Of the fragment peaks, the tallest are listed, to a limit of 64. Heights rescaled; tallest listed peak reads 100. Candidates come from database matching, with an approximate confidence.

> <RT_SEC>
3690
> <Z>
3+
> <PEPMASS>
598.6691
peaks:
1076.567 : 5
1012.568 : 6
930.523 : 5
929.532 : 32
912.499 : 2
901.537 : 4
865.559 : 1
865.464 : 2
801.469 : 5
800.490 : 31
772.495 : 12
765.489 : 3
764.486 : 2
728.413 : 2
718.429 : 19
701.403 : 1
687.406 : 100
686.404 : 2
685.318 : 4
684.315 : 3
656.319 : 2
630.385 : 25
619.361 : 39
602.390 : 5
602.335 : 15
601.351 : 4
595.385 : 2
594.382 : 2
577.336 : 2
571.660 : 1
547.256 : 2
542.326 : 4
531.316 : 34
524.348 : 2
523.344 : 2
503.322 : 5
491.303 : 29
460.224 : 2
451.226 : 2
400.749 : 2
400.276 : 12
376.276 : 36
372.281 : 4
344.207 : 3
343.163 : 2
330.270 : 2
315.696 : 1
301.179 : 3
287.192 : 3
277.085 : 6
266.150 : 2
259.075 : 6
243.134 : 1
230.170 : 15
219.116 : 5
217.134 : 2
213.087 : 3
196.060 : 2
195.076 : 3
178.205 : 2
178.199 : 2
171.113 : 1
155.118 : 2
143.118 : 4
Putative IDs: {"[TMT6plex]-GLMVGIEM[Oxidation]VQDK[TMT6plex]": "99%"}
Chemical formula: C72[13C]8H138N16[15N]2O23S2 | Calculated mass: 1792.9833 Da | Mass error: +1.2 ppm | Intensity explained: 86% | Residues whose order the peaks leave open: none
Fragment annotation: 376.28 is y1, 491.30 is y2, 619.36 is y3, 718.43 is y4, 865.46 is y5, 287.19 is b1, 400.28 is b2, 531.32 is b3, 630.39 is b4, 687.41 is b5, 800.49 is b6, 929.53 is b7, 1076.57 is b8, 601.35 is y3-H2O, 602.34 is y3-NH3, 301.18 is y3-H2O++, 701.40 is y4-NH3, 801.47 is y5-CH4SO, 1012.57 is b8-CH4SO, 372.28 is a2, 503.32 is a3, 602.39 is a4, 772.50 is a6, 901.54 is a7, 577.34 is p-CH4SO+++, 143.12 is internal GI-CO, 171.11 is internal GI, 243.13 is internal IE, 259.08 is internal EM[Oxidation]-H2O, 277.09 is internal EM[Oxidation], 343.16 is internal VQD, 230.17 is tag ion

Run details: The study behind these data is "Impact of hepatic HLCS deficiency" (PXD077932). The origin of the sample is Mus musculus. Conditions of this sample: run type: fraction series; material: liver; genotype: Hlcs floxed; time: 24 h fasted; tmt mix: eGFP-injected control and iCre-injected Hlcs liver knockout; fraction: 7. The digesting enzyme was trypsin. Mass spectrometer: Orbitrap Fusion Lumos. Fragmentation method: HCD.